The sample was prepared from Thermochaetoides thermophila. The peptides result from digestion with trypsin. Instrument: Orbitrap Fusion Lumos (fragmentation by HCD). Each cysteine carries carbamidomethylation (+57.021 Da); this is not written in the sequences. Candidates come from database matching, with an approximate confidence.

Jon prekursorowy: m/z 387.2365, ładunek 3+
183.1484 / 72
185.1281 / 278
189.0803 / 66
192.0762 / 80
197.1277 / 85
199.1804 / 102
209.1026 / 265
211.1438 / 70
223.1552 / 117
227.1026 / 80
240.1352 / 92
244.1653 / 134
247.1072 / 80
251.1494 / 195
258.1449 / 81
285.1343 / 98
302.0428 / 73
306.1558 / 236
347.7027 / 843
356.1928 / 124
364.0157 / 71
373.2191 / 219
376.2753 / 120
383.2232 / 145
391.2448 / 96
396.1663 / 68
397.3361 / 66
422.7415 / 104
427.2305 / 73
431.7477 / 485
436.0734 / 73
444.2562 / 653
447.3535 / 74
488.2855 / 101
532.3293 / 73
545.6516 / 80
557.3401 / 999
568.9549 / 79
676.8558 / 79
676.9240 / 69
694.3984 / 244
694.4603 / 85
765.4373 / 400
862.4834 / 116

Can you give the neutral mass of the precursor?
Result 1158.688 Da; calc: (m/z − 1.00728) × 3.

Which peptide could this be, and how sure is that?
ALIPAHLAPTR, probability 0.99

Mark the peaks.
183.1484 (IP-CO internal) | 185.1281 (b2+) | 209.1026 (AH internal) | 211.1438 (IP internal) | 223.1552 (HL-CO internal) | 251.1494 (HL internal) | 306.1558 (PAH internal) | 347.7027 (y6++) | 356.1928 (y3-NH3+) | 373.2191 (y3+) | 383.2232 (y7++) | 422.7415 (y8-H2O++) | 427.2305 (y4-NH3+) | 431.7477 (y8++) | 444.2562 (y4+) | 488.2855 (y9++) | 557.3401 (y5+) | 694.3984 (y6+) | 765.4373 (y7+) | 862.4834 (y8+)

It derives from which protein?
tRNA dimethylallyltransferase (CTHT_0069580, G0SHC9, Chaetomium thermophilum), residues 433 to 443.

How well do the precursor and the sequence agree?
The calculated value is m/z 387.2364, and the resulting error is +0.3 ppm.